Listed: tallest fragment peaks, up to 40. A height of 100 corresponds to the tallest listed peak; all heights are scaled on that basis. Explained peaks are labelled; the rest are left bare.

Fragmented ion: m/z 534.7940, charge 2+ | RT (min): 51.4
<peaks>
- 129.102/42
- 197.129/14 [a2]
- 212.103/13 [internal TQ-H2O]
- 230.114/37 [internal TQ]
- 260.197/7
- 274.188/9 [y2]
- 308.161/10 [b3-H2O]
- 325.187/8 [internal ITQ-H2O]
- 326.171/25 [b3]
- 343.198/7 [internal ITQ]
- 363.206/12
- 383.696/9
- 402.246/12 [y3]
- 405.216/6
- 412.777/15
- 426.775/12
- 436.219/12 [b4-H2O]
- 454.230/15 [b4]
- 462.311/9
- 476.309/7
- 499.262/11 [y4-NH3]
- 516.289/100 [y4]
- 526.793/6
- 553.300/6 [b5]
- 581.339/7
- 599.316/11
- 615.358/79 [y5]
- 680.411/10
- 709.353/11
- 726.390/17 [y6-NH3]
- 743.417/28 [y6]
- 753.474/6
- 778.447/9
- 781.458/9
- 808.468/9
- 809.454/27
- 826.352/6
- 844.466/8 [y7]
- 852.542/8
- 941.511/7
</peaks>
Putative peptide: (pyro)-QITQVNQRV
P(correct): 0.99
Other possibilities: none close
Explained intensity: 63%
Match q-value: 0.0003
From protein: Peroxisomal acyl-coenzyme A oxidase 1 (ACOX1, Q15067)
Species: Homo sapiens
Stretches of unproven order: Q1-I2, R8-V9

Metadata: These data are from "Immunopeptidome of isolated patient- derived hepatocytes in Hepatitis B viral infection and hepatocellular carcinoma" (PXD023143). The sample comes from Homo sapiens. Sample conditions: extract: HLA-I bound peptides (immunoprecipitation). These peptides were analyzed without prior protease digestion. Instrument and fragmentation method: Orbitrap Fusion Lumos, HCD.